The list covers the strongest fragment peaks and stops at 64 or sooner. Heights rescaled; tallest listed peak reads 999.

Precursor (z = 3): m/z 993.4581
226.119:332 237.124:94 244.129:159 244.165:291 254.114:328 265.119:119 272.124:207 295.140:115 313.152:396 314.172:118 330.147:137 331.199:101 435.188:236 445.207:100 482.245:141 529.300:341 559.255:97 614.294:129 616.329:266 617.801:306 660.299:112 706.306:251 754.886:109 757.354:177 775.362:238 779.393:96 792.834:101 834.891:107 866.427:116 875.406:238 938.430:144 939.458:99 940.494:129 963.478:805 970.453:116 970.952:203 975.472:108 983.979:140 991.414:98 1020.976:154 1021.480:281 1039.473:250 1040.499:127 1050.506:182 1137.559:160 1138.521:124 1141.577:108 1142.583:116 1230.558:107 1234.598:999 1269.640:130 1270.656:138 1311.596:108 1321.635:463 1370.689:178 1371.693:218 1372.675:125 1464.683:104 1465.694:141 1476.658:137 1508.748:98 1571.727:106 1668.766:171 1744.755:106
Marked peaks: 226.12 (internal PQ); 237.12 (a2); 244.17 (y2); 254.11 (internal PSS-H2O); 265.12 (b2); 272.12 (internal PSS); 295.14 (internal PQS-H2O); 313.15 (internal PQS); 314.17 (y3-NH3); 331.20 (y3); 435.19 (internal SPSY); 482.25 (y9 2+); 529.30 (y5); 559.26 (b5-H2O); 616.33 (y6); 617.80 (y12 2+); 757.35 (b7-H2O); 775.36 (b7); 779.39 (y7); 834.89 (y16 2+); 866.43 (y8); 938.43 (b8); 963.48 (y9); 970.45 (y19 2+); 970.95 (y19 2+ 13C); 1020.98 (y20 2+); 1021.48 (y20 2+ 13C); 1039.47 (b9); 1050.51 (y10); 1137.56 (y11); 1234.60 (y12); 1321.64 (y13); 1476.66 (b14-H2O); 1571.73 (y15); 1668.77 (y16); 1744.76 (b16)
Ranked matches: {"YTPQSPTYTPSSPSYSPSSPSYSPTSPK": 0.99}
Modified residues: none
Formula: C133H192N30O48
Monoisotopic mass: 2977.3505 Da
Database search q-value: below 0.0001
Organism: Mus musculus

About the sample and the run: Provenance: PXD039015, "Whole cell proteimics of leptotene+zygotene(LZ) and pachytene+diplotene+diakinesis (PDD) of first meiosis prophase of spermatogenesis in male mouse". Sample organism: Mus musculus. Digestion protease: trypsin. The instrument was Q Exactive Plus, and the fragmentation method was HCD.